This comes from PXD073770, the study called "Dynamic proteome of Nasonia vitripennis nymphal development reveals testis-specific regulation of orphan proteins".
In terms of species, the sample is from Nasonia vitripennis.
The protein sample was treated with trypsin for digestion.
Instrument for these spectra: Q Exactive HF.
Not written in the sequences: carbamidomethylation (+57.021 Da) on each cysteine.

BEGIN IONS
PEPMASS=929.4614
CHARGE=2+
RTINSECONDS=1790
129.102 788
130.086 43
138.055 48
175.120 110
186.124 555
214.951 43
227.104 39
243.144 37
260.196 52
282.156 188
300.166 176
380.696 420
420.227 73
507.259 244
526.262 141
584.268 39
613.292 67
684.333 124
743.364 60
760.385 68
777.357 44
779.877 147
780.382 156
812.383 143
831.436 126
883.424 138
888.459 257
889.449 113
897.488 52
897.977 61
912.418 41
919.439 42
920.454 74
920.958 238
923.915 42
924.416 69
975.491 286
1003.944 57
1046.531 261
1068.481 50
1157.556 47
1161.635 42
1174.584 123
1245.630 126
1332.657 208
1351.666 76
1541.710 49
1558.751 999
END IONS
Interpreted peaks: 260.196 y2, 420.227 y3, 507.259 y4, 831.436 y7, 888.459 y8, 975.491 y9, 1046.531 y10, 1174.584 y11, 1245.630 y12, 1332.657 y13, 1558.751 y15, 779.877 y15^2+, 300.166 b4, 526.262 b6, 613.292 b7, 684.333 b8, 812.383 b9, 883.424 b10, 1351.666 b15, 129.102 y1-18, 130.086 y1-17, 1157.556 y11-17, 1541.710 y15-17, 282.156 b4-18, 920.454 parent-18^2+, 186.124 int. GK, 227.104 int. PE, 243.144 int. GGK, 584.268 int. PESAQA, 780.382 y15^2+ 13C
Call: GGGKPESAQASGPNISCLK
Reliability: firm
Runners-up: none in contention
Elemental formula: C76H128N24O28S
Calculated mass: 1856.9051 Da
Precursor error: +1.7 ppm
Explained intensity: 78%
Cleavages seen: 11 of 18
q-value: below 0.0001
Protein: Alanine--tRNA ligase (A0A7M7QGL2)
Location: 934-952
Order not shown by the fragments: G1-K4, P5-E6, P13-I15, L18-K19